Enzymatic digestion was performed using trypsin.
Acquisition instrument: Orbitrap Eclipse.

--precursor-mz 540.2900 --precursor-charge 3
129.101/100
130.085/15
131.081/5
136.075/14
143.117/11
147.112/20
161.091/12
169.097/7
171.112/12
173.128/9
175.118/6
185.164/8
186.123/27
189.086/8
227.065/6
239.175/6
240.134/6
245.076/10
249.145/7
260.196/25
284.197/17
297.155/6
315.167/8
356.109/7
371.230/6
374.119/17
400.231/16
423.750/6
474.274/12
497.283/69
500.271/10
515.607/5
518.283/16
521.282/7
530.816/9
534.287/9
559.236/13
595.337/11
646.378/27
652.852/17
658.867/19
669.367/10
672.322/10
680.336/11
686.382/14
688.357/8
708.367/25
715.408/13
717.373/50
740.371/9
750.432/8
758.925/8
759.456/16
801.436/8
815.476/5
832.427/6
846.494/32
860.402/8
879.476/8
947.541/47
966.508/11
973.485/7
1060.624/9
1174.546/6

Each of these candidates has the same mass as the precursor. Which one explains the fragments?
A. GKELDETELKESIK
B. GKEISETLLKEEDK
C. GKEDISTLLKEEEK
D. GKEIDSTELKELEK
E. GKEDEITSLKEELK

Chosen: E (GKEDEITSLKEELK). Matched ions (b and y): 12 for A, 5 for B, 6 for C, 10 for D and 21 for E.

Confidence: very high, 99%
Labelled peaks:
129.10	y(1)-18
130.09	y(1)-17
147.11	y(1)
161.09	int. TS-28
169.10	b(2)-17
186.12	b(2)
189.09	int. TS
227.07	int. ED-18
245.08	int. ED
260.20	y(2)
297.16	b(3)-18
315.17	b(3)
356.11	int. EDE-18
371.23	y(3)-18
374.12	int. EDE
423.75	y(7)^2+
474.27	y(8)^2+
500.27	y(4)-18
518.28	y(4)
521.28	y(13)^3+
530.82	y(9)^2+
534.29	precursor-18^3+
559.24	b(5)
595.34	y(10)^2+
646.38	y(5)
652.85	y(11)^2+
672.32	b(6)
680.34	b(12)^2+
708.37	y(12)-18^2+
717.37	y(12)^2+
759.46	y(6)
846.49	y(7)
860.40	b(8)
947.54	y(8)
973.49	b(9)
1060.62	y(9)